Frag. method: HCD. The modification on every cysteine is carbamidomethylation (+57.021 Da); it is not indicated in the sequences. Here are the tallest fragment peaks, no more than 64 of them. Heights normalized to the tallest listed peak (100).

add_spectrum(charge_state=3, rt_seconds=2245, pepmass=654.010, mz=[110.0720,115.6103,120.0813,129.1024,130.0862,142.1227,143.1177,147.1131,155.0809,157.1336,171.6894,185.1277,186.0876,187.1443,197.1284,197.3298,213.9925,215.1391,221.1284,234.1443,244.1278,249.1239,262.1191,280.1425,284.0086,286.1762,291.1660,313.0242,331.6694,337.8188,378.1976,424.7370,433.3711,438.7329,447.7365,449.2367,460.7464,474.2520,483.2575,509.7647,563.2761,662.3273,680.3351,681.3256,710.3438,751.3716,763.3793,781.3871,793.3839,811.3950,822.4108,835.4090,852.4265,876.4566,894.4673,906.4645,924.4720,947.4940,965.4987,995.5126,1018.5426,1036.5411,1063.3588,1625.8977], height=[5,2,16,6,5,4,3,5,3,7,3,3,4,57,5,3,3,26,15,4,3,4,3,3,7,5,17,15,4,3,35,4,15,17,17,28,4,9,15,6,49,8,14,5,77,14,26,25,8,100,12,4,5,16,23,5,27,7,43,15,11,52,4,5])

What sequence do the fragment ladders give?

A precursor at m/z 654.010 with charge 3+ means a neutral mass of 1959.008 Da.

y series, C-terminal residue first, counted from water plus a proton (19.018):
y1 147.1131: +128.0953 = K
y2 234.1443: +87.0312 = S
y3 291.1660: +57.0217 = G
y4 378.1976: +87.0316 = S
y5 449.2367: +71.0391 = A
y6 563.2761: +114.0394 = N
y7 710.3438: +147.0677 = F
y8 811.3950: +101.0512 = T
y9 924.4720: +113.0770 = L/I
y10 995.5126: +71.0406 = A
Spacing between the final y ion and MH+: 964.50 = residues left unassigned

The b series goes from the N-terminus, and its starting value is a proton (1.007):
b2 215.1391: +214.1318 = a gap consistent with L/I + T
b3 286.1762: +71.0371 = A
b 680.3351: +394.1589 = residues left unassigned
b 781.3871: +101.0520 = T
b 894.4673: +113.0802 = L/I
b 965.4987: +71.0314 = A
b 1036.5411: +71.0424 = A

Putting the steps together: [214.1318 Da]A[394.1589 Da]TLAALTFNASGSK. This is not a full sequence. Any L could be I.

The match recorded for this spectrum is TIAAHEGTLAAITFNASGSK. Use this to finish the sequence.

TI accounts for the 214.1318 gap (calc. 214.132).
AHEG accounts for the 394.1589 gap (calc. 394.160).
The peptide's calculated mass is 1959.006 Da.

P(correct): 0.99
Matched peaks: 147.1131 -> y1, 234.1443 -> y2, 291.1660 -> y3, 378.1976 -> y4, 449.2367 -> y5, 563.2761 -> y6, 710.3438 -> y7, 811.3950 -> y8, 924.4720 -> y9, 995.5126 -> y10, 215.1391 -> b2, 286.1762 -> b3, 680.3351 -> b7, 781.3871 -> b8, 894.4673 -> b9, 447.7365 -> b9++, 965.4987 -> b10, 483.2575 -> b10++, 1036.5411 -> b11, 129.1024 -> y1-H2O, 130.0862 -> y1-NH3, 793.3839 -> y8-H2O, 906.4645 -> y9-H2O, 197.1284 -> b2-H2O, 662.3273 -> b7-H2O, 331.6694 -> b7-H2O++, 763.3793 -> b8-H2O, 876.4566 -> b9-H2O, 438.7329 -> b9-H2O++, 947.4940 -> b10-H2O, 474.2520 -> b10-H2O++, 1018.5426 -> b11-H2O, 509.7647 -> b11-H2O++, 187.1443 -> a2, 157.1336 -> internal IA-CO, 185.1277 -> internal IA, 186.0876 -> internal NA, 221.1284 -> internal TF-CO, 249.1239 -> internal TF, 262.1191 -> internal FN, 280.1425 -> internal AAH, 110.0720 -> imm. H, 120.0813 -> imm. F